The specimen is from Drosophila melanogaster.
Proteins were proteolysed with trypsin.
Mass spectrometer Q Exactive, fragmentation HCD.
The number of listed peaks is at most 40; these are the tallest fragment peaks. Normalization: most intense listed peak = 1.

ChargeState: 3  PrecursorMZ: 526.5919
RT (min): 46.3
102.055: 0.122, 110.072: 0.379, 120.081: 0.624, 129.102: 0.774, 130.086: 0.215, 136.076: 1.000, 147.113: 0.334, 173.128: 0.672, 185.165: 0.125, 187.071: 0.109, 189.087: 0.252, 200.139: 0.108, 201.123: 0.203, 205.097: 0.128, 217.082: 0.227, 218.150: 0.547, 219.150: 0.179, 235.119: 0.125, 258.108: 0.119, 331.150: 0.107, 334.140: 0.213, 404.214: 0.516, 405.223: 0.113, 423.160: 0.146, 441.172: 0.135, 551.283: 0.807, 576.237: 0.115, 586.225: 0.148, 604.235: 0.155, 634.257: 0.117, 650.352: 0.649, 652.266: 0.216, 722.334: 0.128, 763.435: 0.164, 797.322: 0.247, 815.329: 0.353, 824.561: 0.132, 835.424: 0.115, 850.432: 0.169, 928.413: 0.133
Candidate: NPHSDTYIVFGEAK, 99%
Modifications: none
Error: +1.1 ppm
Matched intensity: 80%
Bonds covered: 7 of 13
Explained peaks: {"102.06": "E immonium", "110.07": "H immonium", "120.08": "F immonium", "129.10": "y1-H2O", "130.09": "y1-NH3", "136.08": "Y immonium", "147.11": "y1", "187.07": "int GE", "189.09": "int DT-CO", "200.14": "y2-H2O", "201.12": "y2-NH3", "205.10": "int FG", "217.08": "int DT", "218.15": "y2", "235.12": "int PH", "258.11": "int GEA", "331.15": "b3-H2O", "334.14": "int FGE", "404.21": "y4", "441.17": "int HSDT", "551.28": "y5", "634.26": "b6-H2O", "650.35": "y6", "652.27": "b6", "763.44": "y7", "797.32": "b7-H2O", "815.33": "b7", "928.41": "b8"}